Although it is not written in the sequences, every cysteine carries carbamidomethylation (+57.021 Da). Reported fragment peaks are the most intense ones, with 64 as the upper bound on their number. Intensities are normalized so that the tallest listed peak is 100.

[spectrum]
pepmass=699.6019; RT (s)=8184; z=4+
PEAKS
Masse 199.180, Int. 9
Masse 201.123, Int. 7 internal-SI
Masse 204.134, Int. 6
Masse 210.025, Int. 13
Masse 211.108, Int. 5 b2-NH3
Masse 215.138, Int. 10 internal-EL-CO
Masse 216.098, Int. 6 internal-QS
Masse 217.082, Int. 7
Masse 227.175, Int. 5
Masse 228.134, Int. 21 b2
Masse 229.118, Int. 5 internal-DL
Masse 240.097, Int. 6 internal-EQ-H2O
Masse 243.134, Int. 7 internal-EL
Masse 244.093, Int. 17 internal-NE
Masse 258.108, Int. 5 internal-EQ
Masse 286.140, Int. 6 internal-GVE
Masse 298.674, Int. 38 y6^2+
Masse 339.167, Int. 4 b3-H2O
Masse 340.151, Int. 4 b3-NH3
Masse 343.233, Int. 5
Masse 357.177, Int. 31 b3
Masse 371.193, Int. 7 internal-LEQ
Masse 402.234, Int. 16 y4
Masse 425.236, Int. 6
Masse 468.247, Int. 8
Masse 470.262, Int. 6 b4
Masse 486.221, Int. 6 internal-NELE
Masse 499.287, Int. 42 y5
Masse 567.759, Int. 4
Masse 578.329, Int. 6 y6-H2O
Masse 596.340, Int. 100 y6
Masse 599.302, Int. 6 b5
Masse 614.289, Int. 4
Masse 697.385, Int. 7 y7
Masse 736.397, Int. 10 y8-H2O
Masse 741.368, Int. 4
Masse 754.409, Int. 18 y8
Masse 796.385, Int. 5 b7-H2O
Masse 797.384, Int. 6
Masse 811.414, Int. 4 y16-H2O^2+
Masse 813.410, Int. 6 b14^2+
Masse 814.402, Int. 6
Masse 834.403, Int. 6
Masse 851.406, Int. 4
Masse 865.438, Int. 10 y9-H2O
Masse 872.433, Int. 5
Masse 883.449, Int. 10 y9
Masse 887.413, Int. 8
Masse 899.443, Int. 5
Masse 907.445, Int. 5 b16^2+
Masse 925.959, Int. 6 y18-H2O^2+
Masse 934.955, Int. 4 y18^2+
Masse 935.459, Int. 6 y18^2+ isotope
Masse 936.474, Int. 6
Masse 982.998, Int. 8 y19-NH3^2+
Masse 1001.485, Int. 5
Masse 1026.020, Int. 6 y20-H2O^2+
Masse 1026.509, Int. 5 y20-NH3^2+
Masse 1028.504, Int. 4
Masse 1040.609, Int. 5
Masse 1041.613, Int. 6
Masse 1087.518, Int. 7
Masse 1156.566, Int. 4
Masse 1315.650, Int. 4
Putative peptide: INELEQSINDLRAEMGVEGTPPPASK [0.99]
Modified residues: none | Molecular formula: C118H195N33O43S | Monoisotopic mass: 2794.3807 Da | Precursor error: -0.8 ppm | Cleavages seen: 13 of 25 | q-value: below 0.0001 | Observed mass: 2794.378 Da

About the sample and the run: The sample was prepared from Arabidopsis thaliana. Sample conditions: material: seedlings, GFP immunoprecipitate. enzyme=trypsin. Instrument used: Q Exactive Plus.